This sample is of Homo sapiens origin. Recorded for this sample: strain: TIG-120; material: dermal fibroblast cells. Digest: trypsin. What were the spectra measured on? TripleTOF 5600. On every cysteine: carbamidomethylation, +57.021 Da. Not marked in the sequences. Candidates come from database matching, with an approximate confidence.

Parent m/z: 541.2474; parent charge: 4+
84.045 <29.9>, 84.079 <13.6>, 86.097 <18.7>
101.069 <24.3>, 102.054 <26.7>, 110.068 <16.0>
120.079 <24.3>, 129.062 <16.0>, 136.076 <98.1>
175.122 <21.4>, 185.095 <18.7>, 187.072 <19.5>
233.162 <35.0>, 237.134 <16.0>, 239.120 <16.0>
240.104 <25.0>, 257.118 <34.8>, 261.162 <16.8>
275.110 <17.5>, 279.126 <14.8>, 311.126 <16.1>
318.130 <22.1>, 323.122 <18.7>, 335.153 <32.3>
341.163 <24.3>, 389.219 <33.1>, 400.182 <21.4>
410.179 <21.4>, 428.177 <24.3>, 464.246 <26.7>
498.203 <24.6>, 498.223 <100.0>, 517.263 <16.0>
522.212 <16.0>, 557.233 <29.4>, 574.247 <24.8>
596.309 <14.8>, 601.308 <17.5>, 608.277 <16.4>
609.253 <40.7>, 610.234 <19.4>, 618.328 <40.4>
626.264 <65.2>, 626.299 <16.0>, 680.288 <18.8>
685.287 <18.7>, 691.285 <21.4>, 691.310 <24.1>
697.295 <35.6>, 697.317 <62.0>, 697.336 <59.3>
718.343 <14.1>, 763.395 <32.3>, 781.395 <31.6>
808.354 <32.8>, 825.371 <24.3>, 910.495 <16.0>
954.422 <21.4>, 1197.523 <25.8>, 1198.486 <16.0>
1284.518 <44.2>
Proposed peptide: FIQQTYPSGGEEQAQYCR - 0.99
Precursor error: +3.2 ppm; Explained intensity: 57%; Protein match: Programmed cell death 6-interacting protein (PDCD6IP, Q8WUM4); Precursor neutral mass: 2160.960 Da
Assignments: 84.045 imm E-H2O, 86.097 imm L/I, 101.069 imm Q, 102.054 imm E, 120.079 imm F, 136.076 imm Y, 175.122 y1, 185.095 internal PS, 187.072 internal GE, 233.162 a2, 261.162 b2, 318.130 y2-NH3, 335.153 y2, 389.219 b3, 428.177 internal PSGGE, 498.203 y3, 517.263 b4, 601.308 b5-NH3, 609.253 y4-NH3, 618.328 b5, 626.264 y4, 680.288 y5-NH3, 691.285 y12++, 697.317 y5, 763.395 b6-H2O, 781.395 b6, 808.354 y6-NH3, 825.371 y6, 954.422 y7, 1197.523 y10, 1284.518 y11